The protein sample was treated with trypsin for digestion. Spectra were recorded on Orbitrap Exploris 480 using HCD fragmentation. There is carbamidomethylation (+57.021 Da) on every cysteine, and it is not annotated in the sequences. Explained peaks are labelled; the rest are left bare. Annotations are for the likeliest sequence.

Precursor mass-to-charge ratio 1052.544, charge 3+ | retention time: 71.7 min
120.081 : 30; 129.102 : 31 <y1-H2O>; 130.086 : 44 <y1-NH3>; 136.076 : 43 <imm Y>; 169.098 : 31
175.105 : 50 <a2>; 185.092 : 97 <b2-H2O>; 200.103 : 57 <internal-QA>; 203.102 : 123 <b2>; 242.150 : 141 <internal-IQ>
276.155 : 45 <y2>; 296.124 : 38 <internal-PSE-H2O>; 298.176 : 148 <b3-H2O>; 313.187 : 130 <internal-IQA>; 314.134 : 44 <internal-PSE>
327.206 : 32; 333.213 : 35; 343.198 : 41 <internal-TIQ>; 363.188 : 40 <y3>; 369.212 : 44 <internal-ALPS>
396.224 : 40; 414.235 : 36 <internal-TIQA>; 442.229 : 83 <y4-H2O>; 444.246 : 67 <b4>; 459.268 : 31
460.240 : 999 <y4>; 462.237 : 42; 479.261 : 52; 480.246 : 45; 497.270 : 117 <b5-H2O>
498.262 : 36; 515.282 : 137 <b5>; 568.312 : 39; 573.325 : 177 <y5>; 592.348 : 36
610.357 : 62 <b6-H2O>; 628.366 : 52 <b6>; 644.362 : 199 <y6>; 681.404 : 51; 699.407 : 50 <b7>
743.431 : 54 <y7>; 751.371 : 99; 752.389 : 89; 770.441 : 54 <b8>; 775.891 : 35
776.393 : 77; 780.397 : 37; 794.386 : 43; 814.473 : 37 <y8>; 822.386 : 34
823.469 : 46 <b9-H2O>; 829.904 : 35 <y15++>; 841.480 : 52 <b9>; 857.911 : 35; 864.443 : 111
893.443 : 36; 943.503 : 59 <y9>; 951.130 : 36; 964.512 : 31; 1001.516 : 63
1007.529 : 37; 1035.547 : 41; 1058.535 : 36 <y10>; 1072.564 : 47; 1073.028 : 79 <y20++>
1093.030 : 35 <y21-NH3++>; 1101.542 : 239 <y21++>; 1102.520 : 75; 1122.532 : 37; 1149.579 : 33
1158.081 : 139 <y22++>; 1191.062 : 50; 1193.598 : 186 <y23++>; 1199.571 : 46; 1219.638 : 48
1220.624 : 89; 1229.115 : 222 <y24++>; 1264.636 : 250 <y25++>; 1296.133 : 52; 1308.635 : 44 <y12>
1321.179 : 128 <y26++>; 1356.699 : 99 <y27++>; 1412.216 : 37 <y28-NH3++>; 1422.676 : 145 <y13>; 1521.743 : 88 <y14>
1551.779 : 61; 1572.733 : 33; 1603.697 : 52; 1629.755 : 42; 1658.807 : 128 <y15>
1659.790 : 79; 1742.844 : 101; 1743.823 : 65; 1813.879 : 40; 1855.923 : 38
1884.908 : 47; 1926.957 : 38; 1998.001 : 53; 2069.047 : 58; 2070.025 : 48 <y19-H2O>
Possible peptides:
#1 TTIQALAAALGGTQSLHVNSYDEAVALPSEK, secure
PTMs: none
Chemical formula: C137H223N37O48
Calculated mass: 3154.6146 Da
Share of listed intensity explained: 68%
Bond coverage: 22 of 30
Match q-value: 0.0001
Residues whose order the peaks leave open: I3-Q4, G12-L16, S20-Y21, E30-K31